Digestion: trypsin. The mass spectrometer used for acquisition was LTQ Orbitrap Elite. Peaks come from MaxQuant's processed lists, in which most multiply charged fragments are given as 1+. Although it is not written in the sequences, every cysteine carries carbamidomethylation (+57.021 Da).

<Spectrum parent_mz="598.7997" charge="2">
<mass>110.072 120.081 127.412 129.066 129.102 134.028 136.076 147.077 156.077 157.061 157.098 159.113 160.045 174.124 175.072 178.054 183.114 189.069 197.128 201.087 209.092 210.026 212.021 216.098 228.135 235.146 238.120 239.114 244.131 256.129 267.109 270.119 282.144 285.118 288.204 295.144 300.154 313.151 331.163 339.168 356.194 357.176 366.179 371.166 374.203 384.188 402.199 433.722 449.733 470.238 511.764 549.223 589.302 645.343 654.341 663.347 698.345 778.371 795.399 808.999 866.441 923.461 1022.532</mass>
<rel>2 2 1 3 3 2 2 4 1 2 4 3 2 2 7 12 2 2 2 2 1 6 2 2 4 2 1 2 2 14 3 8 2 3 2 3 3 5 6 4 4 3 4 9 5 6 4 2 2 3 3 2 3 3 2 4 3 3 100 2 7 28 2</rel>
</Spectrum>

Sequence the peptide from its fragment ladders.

Given a precursor m/z of 598.7997 and a charge of 2+, the neutral mass equals 1195.585 Da.

From the C-terminus, the y series, with water plus one proton (19.018) as its origin:
y2 270.119: +251.101 = a gap that may be H + N (this step gives no order)
y3 371.166: +101.047 = T
y4 470.238: +99.072 = V
y6 698.345: +228.107 = a gap that may be D + L/I, or E + V, or M + P (this step gives no order)
y7 795.399: +97.054 = P
y8 866.441: +71.042 = A
y9 923.461: +57.020 = G
y10 1022.532: +99.071 = V
From the last y ion to the intact peptide (MH+): 174.06 = a mass that would fit S + S

b series (read from the N-terminus; start 1.007, a proton):
b2 175.072: +174.065 = a mass that would fit S + S
b? 331.163: +156.091 = a gap that may be R, or G + V (this step gives no order)
b? 402.199: +71.036 = A

Reading, N- to C-terminus: [gap 174.065]VGAP[gap 228.107]VT[gap 251.101] (unresolved stretches are given as masses).

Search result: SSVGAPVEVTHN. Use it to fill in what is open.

The gap of 174.065 is SS, calculated 174.064.
The gap of 228.107 is VE, calculated 228.111.
The gap of 251.101 is HN, calculated 251.102.
Peptide mass: 1195.583 Da (calculated).

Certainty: 0.99
Annotated peaks: y2 = 270.119, y3 = 371.166, y4 = 470.238, y6 = 698.345, y7 = 795.399, y8 = 866.441, y8++ = 433.722, y9 = 923.461, y10 = 1022.532, y10++ = 511.764, b2 = 175.072, b4 = 331.163, b5 = 402.199, y7-NH3 = 778.371, b2-H2O = 157.061, b3-H2O = 256.129, b4-H2O = 313.151, b5-H2O = 384.188, a2 = 147.077, a5 = 374.203, int. GA = 129.066, int. VG-CO = 129.102, int. VG = 157.098, int. PV = 197.128, int. VGA = 228.135, int. TH = 239.114, int. SVG = 244.131, int. PVEVTH = 663.347, H immonium = 110.072